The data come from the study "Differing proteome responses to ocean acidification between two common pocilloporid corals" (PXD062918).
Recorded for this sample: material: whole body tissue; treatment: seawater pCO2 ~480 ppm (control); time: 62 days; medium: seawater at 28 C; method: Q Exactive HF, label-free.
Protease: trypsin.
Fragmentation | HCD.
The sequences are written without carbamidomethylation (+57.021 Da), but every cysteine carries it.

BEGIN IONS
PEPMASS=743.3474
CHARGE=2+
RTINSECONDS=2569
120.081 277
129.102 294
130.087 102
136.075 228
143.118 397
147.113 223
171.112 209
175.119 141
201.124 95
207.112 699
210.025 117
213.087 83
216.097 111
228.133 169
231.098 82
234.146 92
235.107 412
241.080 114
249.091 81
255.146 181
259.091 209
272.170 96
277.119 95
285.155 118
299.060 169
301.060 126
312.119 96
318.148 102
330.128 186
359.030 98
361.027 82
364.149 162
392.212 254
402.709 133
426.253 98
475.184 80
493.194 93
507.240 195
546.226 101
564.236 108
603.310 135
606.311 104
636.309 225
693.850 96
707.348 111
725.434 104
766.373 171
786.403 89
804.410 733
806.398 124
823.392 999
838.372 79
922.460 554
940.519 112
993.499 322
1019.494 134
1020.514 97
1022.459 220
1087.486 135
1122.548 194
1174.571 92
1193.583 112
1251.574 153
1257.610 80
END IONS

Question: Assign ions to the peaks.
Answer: y7 823.392, a2 207.112, y8 922.460, b2 235.107, internal-AV-CO 143.118, y9 993.499, y1-H2O 129.102, imm. F 120.081, imm. Y 136.075, y1 147.113, internal-AV 171.112, internal-EE 259.091, y10 1122.548, internal-EEA 330.128, y6 766.373, internal-AVG 228.133, b3 364.149, y11 1251.574, y5 603.310, internal-EE-H2O 241.080, b5 564.236, y1-NH3 130.087, b5-H2O 546.226, internal-EEA-H2O 312.119, internal-FE 277.119, b4 493.194, internal-EE-CO 231.098, b4-H2O 475.184

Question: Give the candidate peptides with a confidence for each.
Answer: SFEEAVGYNNEVK, 0.99

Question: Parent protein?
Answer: aldehyde dehydrogenase (NAD(+)) (ALDH7A1, A0A2B4RR49), residues 443 to 455.

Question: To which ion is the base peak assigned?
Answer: Ion y7 is the peak at m/z 823.392: the last 7 residues (GYNNEVK), charge 1+.

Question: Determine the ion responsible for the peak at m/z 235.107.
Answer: For m/z 235.107, the assignment is b2: the first 2 residues (SF), charge 1+.